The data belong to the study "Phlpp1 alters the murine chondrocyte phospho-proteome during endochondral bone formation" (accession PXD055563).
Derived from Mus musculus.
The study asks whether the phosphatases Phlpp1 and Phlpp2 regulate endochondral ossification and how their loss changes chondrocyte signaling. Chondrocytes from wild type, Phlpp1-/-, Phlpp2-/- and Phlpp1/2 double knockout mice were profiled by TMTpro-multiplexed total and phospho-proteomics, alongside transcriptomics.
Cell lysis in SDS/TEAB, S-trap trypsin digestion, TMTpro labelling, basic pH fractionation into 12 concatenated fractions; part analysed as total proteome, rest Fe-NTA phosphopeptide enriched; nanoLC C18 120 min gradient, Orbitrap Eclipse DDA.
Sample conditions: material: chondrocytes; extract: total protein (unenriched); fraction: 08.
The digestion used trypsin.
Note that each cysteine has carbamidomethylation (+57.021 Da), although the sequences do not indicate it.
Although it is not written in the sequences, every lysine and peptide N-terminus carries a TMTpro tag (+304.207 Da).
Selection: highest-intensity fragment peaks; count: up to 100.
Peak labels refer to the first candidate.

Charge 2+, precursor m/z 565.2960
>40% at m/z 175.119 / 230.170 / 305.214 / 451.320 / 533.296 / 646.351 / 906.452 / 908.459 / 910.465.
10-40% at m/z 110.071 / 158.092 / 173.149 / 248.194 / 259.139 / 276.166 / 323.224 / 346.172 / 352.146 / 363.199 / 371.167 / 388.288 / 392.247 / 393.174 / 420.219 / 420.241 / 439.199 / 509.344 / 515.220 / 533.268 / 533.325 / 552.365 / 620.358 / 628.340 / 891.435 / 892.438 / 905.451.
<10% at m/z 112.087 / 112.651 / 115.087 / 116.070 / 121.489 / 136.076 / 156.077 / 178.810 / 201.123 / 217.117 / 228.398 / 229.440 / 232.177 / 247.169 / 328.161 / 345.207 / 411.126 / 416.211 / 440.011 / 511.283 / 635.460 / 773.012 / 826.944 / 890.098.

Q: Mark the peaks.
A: 175.12: y1 +R; 276.17: y2 +T; 363.20: y3 +S; 420.24: b1 +D; 533.33: b2 +L; 620.36: b3 +S; 158.09: y1-NH3; 259.14: y2-NH3; 346.17: y3-NH3; 533.27: y5-CH4SO; 646.35: y6-CH4SO; 392.25: a1; 533.30: p-CH4SO^2; 112.09: Imm-R-NH3; 305.21: cleaved tag

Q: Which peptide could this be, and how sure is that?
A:
1. DLSM(ox)STR, probability 0.98